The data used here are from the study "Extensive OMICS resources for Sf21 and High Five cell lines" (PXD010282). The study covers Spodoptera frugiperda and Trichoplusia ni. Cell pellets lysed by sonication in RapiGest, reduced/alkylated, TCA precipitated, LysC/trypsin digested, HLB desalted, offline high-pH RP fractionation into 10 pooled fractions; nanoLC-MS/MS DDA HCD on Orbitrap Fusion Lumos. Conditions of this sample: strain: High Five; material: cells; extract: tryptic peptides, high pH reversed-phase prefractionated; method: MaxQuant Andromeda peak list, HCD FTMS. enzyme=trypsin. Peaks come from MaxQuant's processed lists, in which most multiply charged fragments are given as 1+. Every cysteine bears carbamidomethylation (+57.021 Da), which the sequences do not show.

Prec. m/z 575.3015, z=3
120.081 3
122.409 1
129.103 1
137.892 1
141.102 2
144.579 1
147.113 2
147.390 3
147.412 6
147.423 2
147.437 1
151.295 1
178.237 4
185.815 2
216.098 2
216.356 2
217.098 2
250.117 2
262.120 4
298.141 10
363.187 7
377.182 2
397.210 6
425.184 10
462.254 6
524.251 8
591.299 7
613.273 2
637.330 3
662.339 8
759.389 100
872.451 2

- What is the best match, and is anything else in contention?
  FNYVLSQLPAEVSEK
ID confidence: 99%

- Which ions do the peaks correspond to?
  - imm(F), 120.081
- y1-H2O, 129.103
- y1, 147.113
- int(SQ), 216.098
- b2, 262.120
- int(PAE), 298.141
- y3, 363.187
- int(NYV), 377.182
- int(PAEV), 397.210
- b3, 425.184
- y4, 462.254
- b4, 524.251
- y5, 591.299
- b5, 637.330
- y6, 662.339
- y7, 759.389

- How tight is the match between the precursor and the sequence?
  The m/z calculates to 575.3016, so the error is -0.1 ppm.

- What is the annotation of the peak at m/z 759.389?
  The identity of the m/z 759.389 peak is y7: the last 7 residues (PAEVSEK), charge 1+.

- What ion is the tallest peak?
  The peak at m/z 759.389 belongs to y7, i.e. the last 7 residues (PAEVSEK), charge 1+.